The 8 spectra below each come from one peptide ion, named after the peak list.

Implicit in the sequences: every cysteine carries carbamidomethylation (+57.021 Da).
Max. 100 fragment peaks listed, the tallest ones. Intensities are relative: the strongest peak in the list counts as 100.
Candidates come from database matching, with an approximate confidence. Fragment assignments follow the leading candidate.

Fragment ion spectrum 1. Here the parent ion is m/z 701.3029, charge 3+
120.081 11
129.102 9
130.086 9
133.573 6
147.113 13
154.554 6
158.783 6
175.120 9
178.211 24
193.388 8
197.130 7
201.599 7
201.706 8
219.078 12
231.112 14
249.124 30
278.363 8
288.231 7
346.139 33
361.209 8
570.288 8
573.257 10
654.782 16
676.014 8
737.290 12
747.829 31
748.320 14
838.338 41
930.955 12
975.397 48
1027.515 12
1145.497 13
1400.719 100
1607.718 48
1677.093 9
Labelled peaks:
175.12 → y1
737.29 → y6
838.34 → y7
975.40 → y8
1145.50 → y10
573.26 → y10(2+)
654.78 → y11(2+)
1607.72 → y14
346.14 → b3-H2O
249.12 → a2
120.08 → imm(F)
Peptide candidates:
  EFSMLDAYGLHTSEDCAR (prob. 90%)
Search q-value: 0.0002
Order not shown by the fragments: E1-M4, L5-A7, G9-L10, S13-A17

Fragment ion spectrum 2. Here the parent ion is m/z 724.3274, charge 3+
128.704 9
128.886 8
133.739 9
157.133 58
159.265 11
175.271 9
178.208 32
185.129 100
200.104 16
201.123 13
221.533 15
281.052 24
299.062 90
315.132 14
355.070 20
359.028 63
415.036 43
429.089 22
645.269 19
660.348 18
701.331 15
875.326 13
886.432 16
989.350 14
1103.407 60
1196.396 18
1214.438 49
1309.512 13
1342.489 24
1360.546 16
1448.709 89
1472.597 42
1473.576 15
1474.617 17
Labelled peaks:
200.10 → y3(2+)
645.27 → y5
875.33 → y7
989.35 → y8
1103.41 → y9
1472.60 → y12
185.13 → b2
1214.44 → y10-NH3
1342.49 → y11-NH3
157.13 → a2
315.13 → int. DAQ
Peptide candidates:
  IAVTDAQLQQNNDDMDHDK (prob. 90%)
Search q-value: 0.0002
Order not shown by the fragments: I1-A2, V3-Q7, L8-Q10, M15-D16, H17-K19

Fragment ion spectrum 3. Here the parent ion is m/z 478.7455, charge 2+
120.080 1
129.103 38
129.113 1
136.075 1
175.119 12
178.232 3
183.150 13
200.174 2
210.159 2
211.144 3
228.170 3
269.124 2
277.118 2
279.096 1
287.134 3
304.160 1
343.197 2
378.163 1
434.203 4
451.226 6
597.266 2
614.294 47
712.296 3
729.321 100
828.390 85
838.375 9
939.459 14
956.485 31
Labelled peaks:
175.12 → y1
304.16 → y2
451.23 → y3
614.29 → y4
729.32 → y5
828.39 → y6
228.17 → b2
343.20 → b3
287.13 → y2-NH3
434.20 → y3-NH3
597.27 → y4-NH3
712.30 → y5-NH3
210.16 → b2-H2O
211.14 → b2-NH3
200.17 → a2
956.49 → precursor
277.12 → int. FE
279.10 → int. DY
378.16 → int. VDY
120.08 → imm(F)
129.11 → imm(R)
136.08 → imm(Y)
Peptide candidates:
  KVDYFER (prob. 99%)
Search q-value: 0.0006
Order not shown by the fragments: none

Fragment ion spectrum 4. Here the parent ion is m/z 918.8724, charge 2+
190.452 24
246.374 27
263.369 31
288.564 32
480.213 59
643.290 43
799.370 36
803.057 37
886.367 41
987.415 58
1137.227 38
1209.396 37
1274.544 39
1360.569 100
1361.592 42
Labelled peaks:
480.21 → y4
886.37 → y7
987.42 → y8
1360.57 → y12
Peptide candidates:
  GSQGM[Oxidation]STNATDQYDMSK (prob. 90%)
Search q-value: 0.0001
Order not shown by the fragments: G1-M5, S6-A9, D11-Y13, D14-K17

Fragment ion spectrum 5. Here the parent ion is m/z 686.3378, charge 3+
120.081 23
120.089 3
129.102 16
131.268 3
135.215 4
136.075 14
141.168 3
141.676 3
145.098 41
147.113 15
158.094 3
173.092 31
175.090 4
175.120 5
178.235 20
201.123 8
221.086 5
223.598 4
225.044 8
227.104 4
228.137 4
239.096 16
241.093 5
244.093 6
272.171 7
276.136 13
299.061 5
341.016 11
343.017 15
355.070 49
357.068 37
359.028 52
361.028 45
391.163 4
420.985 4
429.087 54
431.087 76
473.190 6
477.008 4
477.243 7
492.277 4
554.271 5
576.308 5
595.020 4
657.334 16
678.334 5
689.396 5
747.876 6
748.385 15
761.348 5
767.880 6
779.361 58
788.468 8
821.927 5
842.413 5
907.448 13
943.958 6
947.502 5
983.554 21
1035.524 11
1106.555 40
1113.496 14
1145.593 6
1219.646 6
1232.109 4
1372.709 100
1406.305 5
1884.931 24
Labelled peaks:
147.11 → y1
779.36 → y7
907.45 → y8
1035.52 → y9
1106.56 → y10
1219.65 → y11
747.88 → y13(2+)
1884.93 → y16
173.09 → b2
129.10 → y1-H2O
761.35 → y7-H2O
145.10 → a2
244.09 → int. GEG
391.16 → int. ENF
120.08 → imm(F)
136.08 → imm(Y)
Peptide candidates:
  TAENFFQLAQKPEGEGYK (prob. 90%)
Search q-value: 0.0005
Order not shown by the fragments: T1-A2, E3-F5, F6-Q7, P12-Y17

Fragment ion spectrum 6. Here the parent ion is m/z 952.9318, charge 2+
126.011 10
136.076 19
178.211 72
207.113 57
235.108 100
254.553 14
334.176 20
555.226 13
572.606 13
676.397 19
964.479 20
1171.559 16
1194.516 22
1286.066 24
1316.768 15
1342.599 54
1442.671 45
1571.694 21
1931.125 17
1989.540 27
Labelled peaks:
676.40 → y6
964.48 → y8
1194.52 → y10
1442.67 → y12
1571.69 → y13
235.11 → b2
334.18 → b3
207.11 → a2
136.08 → imm(Y)
Peptide candidates:
  AYVETFDDCQSIDTIK (prob. 90%)
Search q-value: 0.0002
Order not shown by the fragments: A1-Y2, T5-F6, C9-Q10, S11-K16

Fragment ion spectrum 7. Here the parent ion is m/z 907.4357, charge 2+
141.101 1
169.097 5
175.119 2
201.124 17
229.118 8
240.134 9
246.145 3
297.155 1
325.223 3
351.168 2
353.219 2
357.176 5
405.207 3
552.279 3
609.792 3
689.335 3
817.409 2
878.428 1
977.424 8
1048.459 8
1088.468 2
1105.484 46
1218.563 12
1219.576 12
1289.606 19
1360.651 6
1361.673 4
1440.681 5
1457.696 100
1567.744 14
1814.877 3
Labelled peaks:
175.12 → y1
405.21 → y3
552.28 → y4
689.34 → y5
977.42 → y7
1048.46 → y8
1105.48 → y9
1218.56 → y10
609.79 → y10(2+)
1289.61 → y11
1360.65 → y12
1457.70 → y13
229.12 → b2
357.18 → b3
1088.47 → y9-NH3
1440.68 → y13-NH3
1567.74 → y14-H2O
201.12 → a2
141.10 → int. PA-CO
169.10 → int. PA
240.13 → int. PAA
297.16 → int. QPA
353.22 → int. PAAL
1219.58 → y10 M+1
Peptide candidates:
  DLQPAALGACQHFTER (prob. 99%)
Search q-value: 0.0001
Order not shown by the fragments: D1-L2, C10-Q11, T14-E15

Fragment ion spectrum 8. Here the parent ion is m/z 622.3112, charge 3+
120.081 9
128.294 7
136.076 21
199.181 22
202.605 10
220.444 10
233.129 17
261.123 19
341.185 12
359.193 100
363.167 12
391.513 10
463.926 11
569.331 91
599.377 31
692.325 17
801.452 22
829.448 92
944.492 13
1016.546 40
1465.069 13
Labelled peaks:
359.19 → y3
569.33 → y5
829.45 → y7
363.17 → b3
692.33 → b6
341.19 → y3-H2O
233.13 → int. PY-CO
261.12 → int. PY
136.08 → imm(Y)
Peptide candidates:
  QAYLSEVMNPYPLPDK (prob. 90%)
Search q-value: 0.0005
Order not shown by the fragments: Q1-Y3, L4-E6, V7-N9, P10-Y11, P12-L13, P14-K16

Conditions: The study covers Spodoptera frugiperda and Trichoplusia ni. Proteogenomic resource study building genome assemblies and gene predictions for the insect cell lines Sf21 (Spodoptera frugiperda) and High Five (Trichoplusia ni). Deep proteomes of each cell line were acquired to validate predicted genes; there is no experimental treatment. Proteins were digested with trypsin. Multiply charged fragments may be listed at their singly charged m/z, since the data were charge-deconvoluted.